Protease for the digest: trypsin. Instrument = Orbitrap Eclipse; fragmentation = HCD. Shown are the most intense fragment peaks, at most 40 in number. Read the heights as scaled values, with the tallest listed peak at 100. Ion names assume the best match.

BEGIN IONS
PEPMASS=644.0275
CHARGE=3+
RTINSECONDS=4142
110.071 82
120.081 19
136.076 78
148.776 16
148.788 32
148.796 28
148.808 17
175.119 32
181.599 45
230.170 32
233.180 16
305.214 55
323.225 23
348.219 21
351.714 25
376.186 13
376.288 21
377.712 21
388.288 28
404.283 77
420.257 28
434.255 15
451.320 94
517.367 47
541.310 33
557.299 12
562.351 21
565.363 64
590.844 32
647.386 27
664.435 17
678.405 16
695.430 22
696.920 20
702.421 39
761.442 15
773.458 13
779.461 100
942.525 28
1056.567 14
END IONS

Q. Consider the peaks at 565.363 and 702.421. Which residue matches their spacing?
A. Gap: 137.058 | Match: histidine (H) | Residue mass: 137.059

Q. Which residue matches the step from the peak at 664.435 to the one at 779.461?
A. The observed gap, 115.026, agrees with the residue mass of aspartate (D), 115.027.

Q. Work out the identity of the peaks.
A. {"y1": 451.320, "y2": 565.363, "y3": 702.421, "y3^2": 351.714, "y4": 773.458, "b1": 404.283, "b2": 517.367, "b3": 664.435, "b4": 779.461, "b5": 942.525, "b6": 1056.567, "a1": 376.288, "int IFD": 376.186, "immonium H": 110.071, "immonium F": 120.081, "immonium Y": 136.076, "tag ion": 305.214}

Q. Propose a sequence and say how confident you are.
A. (tmtpro)-VIFDYNTAHNK(tmtpro), probability 99%

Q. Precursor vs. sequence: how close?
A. The calculated m/z comes out at 644.0275, for an error of +0.1 ppm.